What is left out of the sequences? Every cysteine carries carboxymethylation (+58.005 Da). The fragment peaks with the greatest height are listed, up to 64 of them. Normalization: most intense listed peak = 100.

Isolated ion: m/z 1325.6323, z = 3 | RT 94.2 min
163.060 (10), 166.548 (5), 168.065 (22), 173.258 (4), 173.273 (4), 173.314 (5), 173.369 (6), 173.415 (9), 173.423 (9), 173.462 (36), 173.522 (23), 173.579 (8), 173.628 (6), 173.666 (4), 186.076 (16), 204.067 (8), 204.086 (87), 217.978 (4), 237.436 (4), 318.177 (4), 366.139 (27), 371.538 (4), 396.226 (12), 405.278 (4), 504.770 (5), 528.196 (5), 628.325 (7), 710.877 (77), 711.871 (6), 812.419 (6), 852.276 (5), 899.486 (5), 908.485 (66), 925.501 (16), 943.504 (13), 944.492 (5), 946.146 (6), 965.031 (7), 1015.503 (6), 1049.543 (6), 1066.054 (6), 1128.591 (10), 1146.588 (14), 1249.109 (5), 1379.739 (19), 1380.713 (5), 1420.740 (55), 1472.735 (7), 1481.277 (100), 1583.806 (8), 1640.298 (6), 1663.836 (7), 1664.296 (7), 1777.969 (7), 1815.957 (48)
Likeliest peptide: IADTN[+1216.4229]ITTIPQGLPPSLTELHLDGNK
Est. probability: 90%
Other possibilities: none in contention
Modifications: an N-glycan of composition HexNAc2Hex5 on N5 | Molecular formula: C167H276N34O76 | Calculated monoisotopic mass: 3973.8777 Da | Precursor mass error: -0.7 ppm | Matched intensity: 70% | Bonds covered: 5 of 25 | Residues the ladder does not order: I1-I6, P10-L13, P14-D23, G24-K26
Marked peaks: 168.065 HexNAc-2H2O | 186.076 HexNAc-H2O | 204.086 HexNAc | 318.177 y3 | 366.139 HexHexNAc | 396.226 internal IPQG | 528.196 Hex2HexNAc | 628.325 b6 | 710.877 y13^2+ | 812.419 b8-18 | 899.486 y17-18^2+ | 908.485 y17^2+ | 925.501 b9-18 | 943.504 b9 | 965.031 y18^2+ | 1066.054 y20^2+ | 1379.739 Y0^2+ | 1420.740 y13 | 1481.277 Y1^2+ | 1663.836 Y3^2+ | 1815.957 y17

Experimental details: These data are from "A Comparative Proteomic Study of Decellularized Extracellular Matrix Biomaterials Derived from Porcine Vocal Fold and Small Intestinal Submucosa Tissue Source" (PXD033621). Organism: Sus scrofa. The sample: material: vocal fold; treatment: native (not decellularized). Digestion protease: trypsin. The instrument in this experiment was Orbitrap Fusion.